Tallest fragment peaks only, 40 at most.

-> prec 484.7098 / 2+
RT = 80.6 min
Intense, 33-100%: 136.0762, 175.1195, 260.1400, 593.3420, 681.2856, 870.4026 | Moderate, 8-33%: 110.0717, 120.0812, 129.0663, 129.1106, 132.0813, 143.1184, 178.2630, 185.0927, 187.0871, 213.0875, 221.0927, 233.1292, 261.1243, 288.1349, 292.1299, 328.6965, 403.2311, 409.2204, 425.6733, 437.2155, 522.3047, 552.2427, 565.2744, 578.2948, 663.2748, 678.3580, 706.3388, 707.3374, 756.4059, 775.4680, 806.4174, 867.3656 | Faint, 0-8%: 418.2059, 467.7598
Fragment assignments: y1 175.12; y3 437.22; y4 552.24; y5 681.29; y6 867.37; b2 288.13; y5-H2O 663.27; y6-NH3²⁺ 425.67; a2 260.14; immonium F 120.08
Peptide matches:
* TWEDFDR	0.99
Precursor mass error: +1.5 ppm | Intensity explained: 39% | Backbone bonds with an ion: 5 of 6 | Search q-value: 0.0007 | From protein: Urocanate hydratase (hutUe, Q2K063) | Residues: 60-66 | Precursor neutral mass: 967.405 Da | Order taken from the database: F5-D6

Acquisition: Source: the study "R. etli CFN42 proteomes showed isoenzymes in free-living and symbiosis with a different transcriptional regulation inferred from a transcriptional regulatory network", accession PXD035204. Organism: Rhizobium etli CFN 42. Sample conditions: strain: CFN42; material: free-living cells; setting: free-living culture; time: 6 h growth; medium: minimal medium with ammonium chloride and succinate. The sample was digested using trypsin. Instrument: LTQ (fragmentation by HCD).